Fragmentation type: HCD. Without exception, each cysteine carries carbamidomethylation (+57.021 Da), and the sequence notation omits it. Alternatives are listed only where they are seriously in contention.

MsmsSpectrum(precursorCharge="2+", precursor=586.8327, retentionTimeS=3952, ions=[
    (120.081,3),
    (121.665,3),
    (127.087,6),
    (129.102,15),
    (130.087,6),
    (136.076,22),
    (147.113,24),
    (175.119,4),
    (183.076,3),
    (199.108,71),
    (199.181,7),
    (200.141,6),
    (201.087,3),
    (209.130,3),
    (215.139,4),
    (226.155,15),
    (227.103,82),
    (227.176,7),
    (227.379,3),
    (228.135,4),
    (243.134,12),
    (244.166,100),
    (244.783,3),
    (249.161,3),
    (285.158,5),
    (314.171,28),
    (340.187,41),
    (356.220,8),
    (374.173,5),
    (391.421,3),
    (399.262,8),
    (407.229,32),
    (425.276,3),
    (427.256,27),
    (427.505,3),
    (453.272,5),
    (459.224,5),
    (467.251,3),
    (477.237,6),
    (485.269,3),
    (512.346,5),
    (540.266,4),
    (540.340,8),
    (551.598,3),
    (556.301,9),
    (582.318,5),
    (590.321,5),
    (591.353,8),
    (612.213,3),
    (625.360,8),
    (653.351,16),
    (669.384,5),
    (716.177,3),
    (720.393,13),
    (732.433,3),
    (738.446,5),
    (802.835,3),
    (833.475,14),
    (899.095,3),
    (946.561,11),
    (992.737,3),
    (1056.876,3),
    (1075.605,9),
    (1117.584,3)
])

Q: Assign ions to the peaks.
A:
129.102  y1-H2O
130.087  y1-NH3
136.076  imm Y
147.113  y1
183.076  int(EA-H2O)
199.108  a2
199.181  int(LL-CO)
201.087  int(EA)
215.139  int(EL-CO)
226.155  y2-H2O
227.103  b2
227.176  int(LL)
243.134  int(EL)
244.166  y2
314.171  int(LEA)
340.187  b3
356.220  int(ELL)
407.229  y3
425.276  a4
427.256  int(LLEA)
453.272  b4
477.237  int(EALY)
582.318  b5
591.353  y5
625.360  a6
653.351  b6
720.393  y6
833.475  y7
946.561  y8
1075.605  y9

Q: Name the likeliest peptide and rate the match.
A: PELLEALYPK
Confidence in the match: 99%

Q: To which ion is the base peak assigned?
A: For m/z 244.166, the assignment is y2: the last 2 residues (PK), charge 1+.

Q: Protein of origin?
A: Myozenin-2 (MYOZ2, Q9NPC6), residues 160 to 169.

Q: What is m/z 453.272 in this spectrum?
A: Peak m/z 453.272 -> b4: the first 4 residues (PELL), charge 1+.

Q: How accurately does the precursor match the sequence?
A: We calculate m/z 586.8317, so the error is +1.7 ppm.